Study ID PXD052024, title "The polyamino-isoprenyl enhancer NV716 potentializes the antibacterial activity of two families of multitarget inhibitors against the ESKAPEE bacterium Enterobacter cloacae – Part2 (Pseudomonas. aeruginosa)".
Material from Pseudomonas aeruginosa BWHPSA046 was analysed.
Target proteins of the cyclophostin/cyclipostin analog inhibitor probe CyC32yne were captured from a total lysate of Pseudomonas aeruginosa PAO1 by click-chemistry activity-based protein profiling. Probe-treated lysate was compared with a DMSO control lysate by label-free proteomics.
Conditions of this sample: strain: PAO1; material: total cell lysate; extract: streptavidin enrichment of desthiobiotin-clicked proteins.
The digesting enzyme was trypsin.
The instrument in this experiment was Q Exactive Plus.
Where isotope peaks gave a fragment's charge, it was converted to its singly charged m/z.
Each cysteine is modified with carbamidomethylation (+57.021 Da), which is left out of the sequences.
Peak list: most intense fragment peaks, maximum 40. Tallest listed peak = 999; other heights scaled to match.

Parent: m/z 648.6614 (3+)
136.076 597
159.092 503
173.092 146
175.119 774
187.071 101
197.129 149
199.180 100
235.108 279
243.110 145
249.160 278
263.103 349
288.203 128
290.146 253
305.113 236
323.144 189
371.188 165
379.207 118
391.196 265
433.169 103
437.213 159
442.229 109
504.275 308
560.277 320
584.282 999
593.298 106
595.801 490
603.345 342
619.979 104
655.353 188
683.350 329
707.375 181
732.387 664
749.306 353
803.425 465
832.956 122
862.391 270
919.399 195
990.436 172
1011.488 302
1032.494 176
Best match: LGEAASQLENQAEVISER [0.90]
PTMs: none
Theoretical neutral mass: 1942.9596 Da
Share of listed intensity explained: 28%
Backbone bonds with an ion: 8 of 17
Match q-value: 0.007
Neutral mass: 1942.962 Da
Labelled peaks: 175.12 [y1], 732.39 [y6], 803.43 [y7], 603.35 [y5], 504.28 [y4], 391.20 [y3], 371.19 [b4], 442.23 [b5]